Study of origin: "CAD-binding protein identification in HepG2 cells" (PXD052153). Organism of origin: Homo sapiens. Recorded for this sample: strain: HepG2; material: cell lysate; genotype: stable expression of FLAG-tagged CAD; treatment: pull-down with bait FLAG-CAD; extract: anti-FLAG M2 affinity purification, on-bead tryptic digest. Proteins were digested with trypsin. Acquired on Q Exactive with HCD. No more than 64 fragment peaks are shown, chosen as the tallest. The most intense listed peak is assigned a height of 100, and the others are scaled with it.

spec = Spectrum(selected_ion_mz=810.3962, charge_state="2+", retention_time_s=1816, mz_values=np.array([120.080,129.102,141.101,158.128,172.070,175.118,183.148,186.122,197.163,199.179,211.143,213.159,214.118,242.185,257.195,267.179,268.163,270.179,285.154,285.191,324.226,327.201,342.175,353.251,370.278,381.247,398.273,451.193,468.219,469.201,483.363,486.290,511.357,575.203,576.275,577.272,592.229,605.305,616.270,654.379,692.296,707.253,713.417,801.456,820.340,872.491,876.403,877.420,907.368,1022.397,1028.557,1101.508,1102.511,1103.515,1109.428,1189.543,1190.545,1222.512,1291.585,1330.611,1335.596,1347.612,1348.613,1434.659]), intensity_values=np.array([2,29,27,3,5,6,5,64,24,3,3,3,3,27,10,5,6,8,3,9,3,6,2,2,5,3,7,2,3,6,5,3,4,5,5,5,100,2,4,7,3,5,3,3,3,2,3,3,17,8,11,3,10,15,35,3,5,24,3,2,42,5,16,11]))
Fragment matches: 158.128 (a1), 175.118 (y1), 186.122 (b1), 213.159 (int(VL)), 257.195 (a2), 267.179 (b2-H2O), 268.163 (b2-NH3), 285.191 (b2), 370.278 (a3), 381.247 (b3-NH3), 398.273 (b3), 483.363 (a4), 511.357 (b4), 575.203 (y4-NH3), 592.229 (y4), 707.253 (y5), 713.417 (b6), 820.340 (y6), 907.368 (y7), 1022.397 (y8), 1028.557 (b9), 1109.428 (y9), 1222.512 (y10), 1335.596 (y11), 1434.659 (y12)
Peptide matches: {"(+57.02)-KVLISDSLDPC(+57.02)C(+57.02)R": "60%", "K(+57.02)VLISDSLDPC(+57.02)C(+57.02)R": "30%"}
Protein: D-3-phosphoglycerate dehydrogenase (PHGDH, O43175)
Organism: Homo sapiens
Measured neutral mass: 1618.778 Da